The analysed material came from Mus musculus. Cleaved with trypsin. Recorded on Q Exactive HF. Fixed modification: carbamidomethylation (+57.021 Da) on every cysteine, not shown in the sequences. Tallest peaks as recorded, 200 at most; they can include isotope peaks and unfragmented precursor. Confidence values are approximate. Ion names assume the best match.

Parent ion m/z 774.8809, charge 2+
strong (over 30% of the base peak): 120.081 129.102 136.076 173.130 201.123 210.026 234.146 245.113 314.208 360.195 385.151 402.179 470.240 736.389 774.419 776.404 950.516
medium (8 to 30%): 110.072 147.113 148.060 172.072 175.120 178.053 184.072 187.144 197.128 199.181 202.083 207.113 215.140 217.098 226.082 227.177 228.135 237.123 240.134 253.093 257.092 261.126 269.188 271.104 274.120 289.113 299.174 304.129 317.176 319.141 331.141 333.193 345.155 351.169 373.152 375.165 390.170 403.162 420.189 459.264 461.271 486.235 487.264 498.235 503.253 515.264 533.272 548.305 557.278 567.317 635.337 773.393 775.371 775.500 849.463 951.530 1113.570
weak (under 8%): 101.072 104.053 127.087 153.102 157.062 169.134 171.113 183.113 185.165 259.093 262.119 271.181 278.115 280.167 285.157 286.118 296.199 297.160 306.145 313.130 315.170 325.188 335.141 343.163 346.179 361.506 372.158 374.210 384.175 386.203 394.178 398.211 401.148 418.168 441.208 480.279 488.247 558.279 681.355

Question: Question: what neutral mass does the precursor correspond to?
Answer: Neutral mass = 2 × (m/z − 1.00728) = 1547.747 Da.

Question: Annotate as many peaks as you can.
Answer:
  147.113 y1 +K
  234.146 y2 +S
  461.271 y4 +NI
  548.305 y5 +S
  635.337 y6 +S
  736.389 y7 +T
  849.463 y8 +L
  950.516 y9 +T
  1113.570 y10 +Y
  202.083 b3 +GGS
  289.113 b4 +S
  129.102 y1-H2O
  184.072 b3-H2O
  271.104 b4-H2O
  418.168 b5-H2O
  120.081 immonium F
  136.076 immonium Y

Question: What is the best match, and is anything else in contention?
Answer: GGSSFYTLTSSNISK - 99%